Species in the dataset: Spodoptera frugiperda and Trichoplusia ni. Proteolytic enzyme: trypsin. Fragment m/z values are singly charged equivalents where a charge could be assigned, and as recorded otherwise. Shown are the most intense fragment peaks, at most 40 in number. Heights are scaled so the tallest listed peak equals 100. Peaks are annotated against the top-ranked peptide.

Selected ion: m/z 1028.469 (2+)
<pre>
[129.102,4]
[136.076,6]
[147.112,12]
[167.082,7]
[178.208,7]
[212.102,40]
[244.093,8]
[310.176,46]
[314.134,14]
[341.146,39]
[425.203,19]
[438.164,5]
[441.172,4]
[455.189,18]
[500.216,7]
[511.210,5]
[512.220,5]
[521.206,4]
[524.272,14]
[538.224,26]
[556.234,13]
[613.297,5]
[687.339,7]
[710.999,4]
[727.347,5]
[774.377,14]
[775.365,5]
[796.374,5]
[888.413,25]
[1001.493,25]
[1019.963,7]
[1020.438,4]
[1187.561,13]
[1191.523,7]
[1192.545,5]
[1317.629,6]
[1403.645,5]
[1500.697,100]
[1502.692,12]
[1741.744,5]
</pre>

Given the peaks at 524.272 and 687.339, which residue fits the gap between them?
The step is 163.067; tyrosine (Y) has residue mass 163.063 and matches it.

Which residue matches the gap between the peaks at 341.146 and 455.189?
Peak-to-peak difference 114.043; matches asparagine (N), residue mass 114.043.

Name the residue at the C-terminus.
Residue: lysine (K).

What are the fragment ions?
147.112 (y1+), 310.176 (y2+), 425.203 (y3+), 524.272 (y4+), 687.339 (y5+), 774.377 (y6+), 888.413 (y7+), 1001.493 (y8+), 1187.561 (y9+), 1403.645 (y11+), 1500.697 (y12+), 212.102 (b2+), 341.146 (b3+), 455.189 (b4+), 556.234 (b5+), 129.102 (y1-H2O+), 438.164 (b4-NH3+), 538.224 (b5-H2O+), 1019.963 (prec-NH3++), 244.093 (int. NE), 314.134 (int. PSE), 500.216 (int. PSEW), 613.297 (int. PSEWL), 136.076 (immonium Y)

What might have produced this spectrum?
PNENTPSEWLNSYVDYK [0.99]

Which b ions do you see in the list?
b2, b3, b4 and b5.

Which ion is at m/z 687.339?
Ion y5+ is the peak at m/z 687.339: the last 5 residues (YVDYK), charge 1+.

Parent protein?
H/ACA ribonucleoprotein complex subunit 4-like (LOC113492352, A0A7E5VBG0, Trichoplusia ni), residues 406 to 422.

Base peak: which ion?
m/z 1500.697 represents y12+, namely the last 12 residues (PSEWLNSYVDYK), charge 1+.